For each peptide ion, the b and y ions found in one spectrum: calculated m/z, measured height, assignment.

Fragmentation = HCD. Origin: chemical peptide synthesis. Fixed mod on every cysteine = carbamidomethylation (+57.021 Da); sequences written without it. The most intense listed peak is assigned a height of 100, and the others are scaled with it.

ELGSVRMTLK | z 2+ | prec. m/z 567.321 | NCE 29
147.113,55 (y1)
243.134,17 (b2)
260.197,16 (y2)
361.245,3 (y3)
417.747,3 (y7²⁺)
446.258,26 (y8²⁺)
502.800,35 (y9²⁺)
642.357,2 (b6)
648.386,8 (y5)
747.455,5 (y6)
773.397,2 (b7)
834.487,9 (y7)
874.445,23 (b8)
891.508,100 (y8)
987.529,36 (b9)
1004.592,5 (y9)

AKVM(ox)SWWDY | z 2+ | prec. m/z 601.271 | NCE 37
182.081,100 (y1)
200.139,20 (b2)
297.108,41 (y2)
299.208,11 (b3)
446.243,13 (b4)
483.187,2 (y3)
533.275,7 (b5)
719.354,13 (b6)
905.434,2 (b7)
1020.461,6 (b8)

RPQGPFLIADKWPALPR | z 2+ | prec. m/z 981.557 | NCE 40
175.119,35 (y1)
254.161,13 (b2)
272.172,51 (y2)
382.220,4 (b3)
385.256,8 (y3)
439.241,5 (b4)
455.269,3 (b8²⁺)
553.346,32 (y5)
612.348,6 (b11²⁺)
683.362,9 (b6)
705.388,5 (b12²⁺)
739.425,14 (y6)
796.446,21 (b7)
867.520,100 (y7)
903.507,5 (y16²⁺)
909.531,16 (b8)
980.568,18 (b9)
982.547,8 (y8)
1053.584,17 (y9)
1095.595,92 (b10)
1166.668,11 (y10)
1223.690,13 (b11)
1279.752,7 (y11)
1523.873,6 (y13)
1580.895,10 (y14)
1806.006,4 (y16)

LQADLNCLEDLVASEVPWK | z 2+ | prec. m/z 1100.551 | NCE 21
147.113,3 (y1)
242.150,17 (b2)
313.187,8 (b3)
428.214,8 (b4)
430.245,100 (y3)
529.313,14 (y4)
541.298,10 (b5)
655.341,8 (b6)
658.356,5 (y5)
745.388,18 (y6)
815.372,3 (b7)
816.425,28 (y7)
915.493,11 (y8)
928.456,5 (b8)
1057.498,3 (b9)
1143.604,11 (y10)
1272.647,11 (y11)
1285.609,7 (b11)
1384.678,8 (b12)
1545.762,3 (y13)
1659.805,4 (y14)
1770.858,10 (b16)

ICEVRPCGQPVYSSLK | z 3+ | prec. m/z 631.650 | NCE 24
147.113,3 (y1)
260.197,1 (y2)
274.122,23 (b2)
329.671,2 (b5²⁺)
347.229,1 (y3)
397.226,16 (y7²⁺)
403.165,6 (b3)
434.261,2 (y4)
458.212,1 (b7²⁺)
486.723,1 (b8²⁺)
502.233,1 (b4)
550.752,13 (b9²⁺)
597.324,5 (y5)
599.279,2 (b10²⁺)
618.308,4 (y11²⁺)
648.813,1 (b11²⁺)
658.334,3 (b5)
696.359,8 (y12²⁺)
730.345,1 (b12²⁺)
745.893,21 (y13²⁺)
773.861,1 (b13²⁺)
793.445,26 (y7)
810.414,100 (y14²⁺)
873.919,1 (b15²⁺)
890.429,79 (y15²⁺)
915.418,1 (b7)
972.439,2 (b8)
978.525,1 (y9)
1100.498,7 (b9)
1235.609,1 (y11)

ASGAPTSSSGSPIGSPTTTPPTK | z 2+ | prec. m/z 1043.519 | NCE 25
147.113,1 (y1)
216.098,2 (b3)
287.135,6 (b4)
345.213,2 (y3)
384.188,1 (b5)
442.266,49 (y4)
485.235,3 (b6)
543.314,5 (y5)
572.267,4 (b7)
644.361,2 (y6)
659.299,4 (b8)
745.409,1 (y7)
746.332,4 (b9)
801.404,1 (y17²⁺)
803.353,3 (b10)
842.462,17 (y8)
851.928,1 (y18²⁺)
890.385,18 (b11)
900.455,100 (y19²⁺)
929.494,5 (y9)
935.973,6 (y20²⁺)
964.484,8 (y21²⁺)
986.515,22 (y10)
1008.000,2 (y22²⁺)
1099.599,1 (y11)
1100.522,10 (b13)
1157.543,2 (b14)
1196.652,43 (y12)
1244.575,7 (b15)
1283.684,7 (y13)
1340.706,13 (y14)
1427.738,10 (y15)
1442.676,1 (b17)
1514.770,8 (y16)
1543.724,2 (b18)
1601.802,6 (y17)
1644.771,13 (b19)
1702.849,1 (y18)
1799.902,7 (y19)
1939.924,1 (b22)

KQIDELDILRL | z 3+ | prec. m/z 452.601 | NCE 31
257.161,5 (b2)
257.689,4 (y4²⁺)
288.203,25 (y2)
370.245,11 (b3)
401.287,77 (y3)
485.272,20 (b4)
514.371,56 (y4)
614.314,49 (b5)
629.398,100 (y5)
727.398,9 (b6)
742.482,8 (y6)
842.425,19 (b7)

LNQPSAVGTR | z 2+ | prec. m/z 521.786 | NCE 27
175.119,1 (y1)
228.134,18 (b2)
276.167,1 (y2)
295.666,1 (y6²⁺)
333.188,14 (y3)
344.193,5 (y7²⁺)
356.193,19 (b3)
408.222,6 (y8²⁺)
432.257,6 (y4)
453.246,1 (b4)
465.244,3 (y9²⁺)
503.294,3 (y5)
540.278,1 (b5)
590.326,7 (y6)
611.315,1 (b6)
687.378,100 (y7)
710.383,1 (b7)
815.437,15 (y8)
929.480,2 (y9)